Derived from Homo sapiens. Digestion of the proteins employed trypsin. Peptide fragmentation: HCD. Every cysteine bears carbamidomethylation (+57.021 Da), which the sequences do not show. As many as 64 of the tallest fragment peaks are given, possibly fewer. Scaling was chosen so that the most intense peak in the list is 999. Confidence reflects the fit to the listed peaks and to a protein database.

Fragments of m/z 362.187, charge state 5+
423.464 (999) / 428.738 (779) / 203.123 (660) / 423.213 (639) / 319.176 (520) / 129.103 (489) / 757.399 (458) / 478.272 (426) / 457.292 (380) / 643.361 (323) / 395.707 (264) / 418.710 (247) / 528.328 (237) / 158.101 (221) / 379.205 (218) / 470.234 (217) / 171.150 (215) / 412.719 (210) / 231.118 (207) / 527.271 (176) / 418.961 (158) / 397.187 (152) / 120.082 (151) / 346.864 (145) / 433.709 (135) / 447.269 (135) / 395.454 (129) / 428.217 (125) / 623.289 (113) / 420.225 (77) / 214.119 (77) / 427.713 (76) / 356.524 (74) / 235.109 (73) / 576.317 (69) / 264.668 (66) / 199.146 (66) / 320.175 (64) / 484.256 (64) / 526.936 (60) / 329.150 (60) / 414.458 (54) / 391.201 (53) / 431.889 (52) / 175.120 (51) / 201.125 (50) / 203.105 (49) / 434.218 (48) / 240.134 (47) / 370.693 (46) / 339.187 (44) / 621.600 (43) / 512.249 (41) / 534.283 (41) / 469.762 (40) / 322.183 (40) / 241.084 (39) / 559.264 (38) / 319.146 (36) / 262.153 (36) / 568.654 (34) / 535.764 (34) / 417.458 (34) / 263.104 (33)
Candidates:
1) VEERPEKDFTEKGSR 99%
Chemical formula: C76H123N23O28; Explained intensity: 16%; Cleavages seen: 11 of 14; Protein's organism: Homo sapiens; Residues whose order the peaks leave open: V1-E2, E3-R4, P5-E6
What each peak is:
m/z 120.08: imm. F
m/z 175.12: y_1+
m/z 201.13: a_2+
m/z 262.15: y_2+
m/z 319.18: y_3+
m/z 339.19: y_6++
m/z 356.52: y_9+++
m/z 412.72: y_7++
m/z 431.89: y_11+++
m/z 447.27: y_4+
m/z 470.23: y_8++
m/z 526.94: y_13+++
m/z 534.28: y_9++
m/z 576.32: y_5+